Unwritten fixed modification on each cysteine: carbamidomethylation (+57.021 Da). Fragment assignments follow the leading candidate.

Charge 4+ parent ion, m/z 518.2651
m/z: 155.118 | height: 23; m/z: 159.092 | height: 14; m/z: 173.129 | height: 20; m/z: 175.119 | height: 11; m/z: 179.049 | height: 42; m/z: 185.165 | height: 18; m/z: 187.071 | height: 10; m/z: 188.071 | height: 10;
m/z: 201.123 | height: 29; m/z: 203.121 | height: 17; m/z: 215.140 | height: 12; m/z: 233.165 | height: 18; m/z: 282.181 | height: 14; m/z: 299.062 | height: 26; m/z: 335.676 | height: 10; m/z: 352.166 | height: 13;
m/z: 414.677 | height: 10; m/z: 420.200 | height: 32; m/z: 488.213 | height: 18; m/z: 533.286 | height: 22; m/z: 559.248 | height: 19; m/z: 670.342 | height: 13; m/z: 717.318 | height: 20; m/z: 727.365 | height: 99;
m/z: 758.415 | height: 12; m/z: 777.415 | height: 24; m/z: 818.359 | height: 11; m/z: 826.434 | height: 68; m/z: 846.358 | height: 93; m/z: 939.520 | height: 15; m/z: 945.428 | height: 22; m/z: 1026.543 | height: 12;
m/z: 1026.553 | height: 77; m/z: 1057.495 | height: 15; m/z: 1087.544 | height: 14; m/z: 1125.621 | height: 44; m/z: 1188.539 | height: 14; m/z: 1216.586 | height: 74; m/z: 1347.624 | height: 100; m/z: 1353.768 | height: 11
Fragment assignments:
ion	m/z
y1	175.119
y4	420.200
y5	533.286
y6	670.342
y6(2+)	335.676
y7	727.365
y8	826.434
y9	939.520
y10	1026.553
y11	1125.621
b4	488.213
b5	559.248
b7	717.318
b8	846.358
b9	945.428
b8-H2O(2+)	414.677
a8	818.359
int(SL-CO)	173.129
int(GE)	187.071
int(SL)	201.123
Ranked matches: {"SRDEATGEVVSLVGHLGGMR": 0.99}
Calculated monoisotopic mass: 2069.0324 Da
Explained intensity: 57%
Bond coverage: 13 of 19
Measured neutral mass: 2069.031 Da

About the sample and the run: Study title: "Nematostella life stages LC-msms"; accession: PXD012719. Organism of origin: Nematostella vectensis. Enzyme used for proteolysis: trypsin. Instrument of acquisition: Q Exactive. These are deconvoluted peaks, so an ion of higher charge, the precursor included, can appear at its 1+ m/z.